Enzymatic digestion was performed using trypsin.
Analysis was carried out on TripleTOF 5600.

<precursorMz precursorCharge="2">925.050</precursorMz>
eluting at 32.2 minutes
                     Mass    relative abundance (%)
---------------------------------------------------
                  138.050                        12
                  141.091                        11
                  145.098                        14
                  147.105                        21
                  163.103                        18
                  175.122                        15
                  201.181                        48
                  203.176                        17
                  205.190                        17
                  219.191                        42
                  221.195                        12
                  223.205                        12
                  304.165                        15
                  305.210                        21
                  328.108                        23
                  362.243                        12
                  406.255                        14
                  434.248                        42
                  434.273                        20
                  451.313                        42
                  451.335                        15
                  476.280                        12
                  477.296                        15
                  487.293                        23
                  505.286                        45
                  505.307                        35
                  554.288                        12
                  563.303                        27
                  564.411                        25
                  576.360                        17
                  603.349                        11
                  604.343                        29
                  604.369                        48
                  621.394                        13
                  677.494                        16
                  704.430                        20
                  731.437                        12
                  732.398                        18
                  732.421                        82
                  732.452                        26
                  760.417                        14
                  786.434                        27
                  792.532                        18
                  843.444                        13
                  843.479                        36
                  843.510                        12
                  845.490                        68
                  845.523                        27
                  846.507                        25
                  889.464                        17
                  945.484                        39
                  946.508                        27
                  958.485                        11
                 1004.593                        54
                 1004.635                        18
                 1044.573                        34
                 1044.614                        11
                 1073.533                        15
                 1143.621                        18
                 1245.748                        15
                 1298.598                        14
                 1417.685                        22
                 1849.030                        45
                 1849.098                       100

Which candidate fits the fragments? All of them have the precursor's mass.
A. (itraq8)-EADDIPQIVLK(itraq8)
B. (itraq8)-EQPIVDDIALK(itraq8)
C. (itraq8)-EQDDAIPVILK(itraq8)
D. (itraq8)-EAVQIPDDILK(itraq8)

D = (itraq8)-EAVQIPDDILK(itraq8). How many b and y ions does each candidate match? 6 for A, 3 for B, 5 for C and 10 for D.

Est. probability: 99%
Marked peaks:
406.255: a1
434.248: b1
451.313: y1
477.296: a2
505.286: b2
564.411: y2
576.360: a3
604.369: b3
677.494: y3
704.430: a4
732.421: b4
845.490: b5
1004.593: y6
1245.748: y8
1849.098: precursor